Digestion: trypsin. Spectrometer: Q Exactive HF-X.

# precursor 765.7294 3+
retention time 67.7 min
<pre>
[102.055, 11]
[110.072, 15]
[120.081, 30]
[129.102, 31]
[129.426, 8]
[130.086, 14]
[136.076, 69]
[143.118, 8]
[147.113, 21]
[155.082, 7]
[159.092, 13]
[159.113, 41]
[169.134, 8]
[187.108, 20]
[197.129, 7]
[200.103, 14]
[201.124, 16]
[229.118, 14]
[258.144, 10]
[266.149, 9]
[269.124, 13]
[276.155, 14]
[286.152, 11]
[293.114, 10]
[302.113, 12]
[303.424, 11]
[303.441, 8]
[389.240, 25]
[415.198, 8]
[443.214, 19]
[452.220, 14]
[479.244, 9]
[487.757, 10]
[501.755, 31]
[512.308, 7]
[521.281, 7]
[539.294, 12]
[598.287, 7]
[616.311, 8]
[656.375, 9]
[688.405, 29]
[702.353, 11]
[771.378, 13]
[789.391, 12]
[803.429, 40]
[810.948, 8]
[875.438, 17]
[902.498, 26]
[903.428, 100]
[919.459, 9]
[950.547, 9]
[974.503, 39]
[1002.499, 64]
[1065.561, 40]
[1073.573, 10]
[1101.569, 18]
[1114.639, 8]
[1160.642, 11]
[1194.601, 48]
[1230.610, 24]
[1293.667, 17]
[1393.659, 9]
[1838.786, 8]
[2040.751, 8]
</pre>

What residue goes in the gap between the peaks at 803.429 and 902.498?
Subtraction gives 99.069, which matches the residue mass of valine (V) (99.068).

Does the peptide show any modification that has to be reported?
Modifications to report: none.

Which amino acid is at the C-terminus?
Lysine, i.e. K.

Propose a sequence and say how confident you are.
ERPGVYSNVVEYVDWILEK (prob. 99%)

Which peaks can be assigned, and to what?
y1 147.113
y2 276.155
y3 389.240
y5 688.405
y6 803.429
y7 902.498
y8 1065.561
y9 1194.601
y10 1293.667
b2 286.152
b5 539.294
b6 702.353
b7 789.391
b8 903.428
b8(2+) 452.220
b9 1002.499
b9(2+) 501.755
b10 1101.569
b11 1230.610
b12 1393.659
y1-H2O 129.102
y1-NH3 130.086
y2-H2O 258.144
b2-NH3 269.124
b5-H2O 521.281
b7-H2O 771.378
b8-H2O(2+) 443.214
a1 102.055
a8 875.438
a9 974.503
a10 1073.573
internal PG 155.082
internal VE-CO 201.124
internal VE 229.118
internal EY 293.114
internal DW 302.113
internal DWI 415.198
imm Y 136.076
imm W 159.092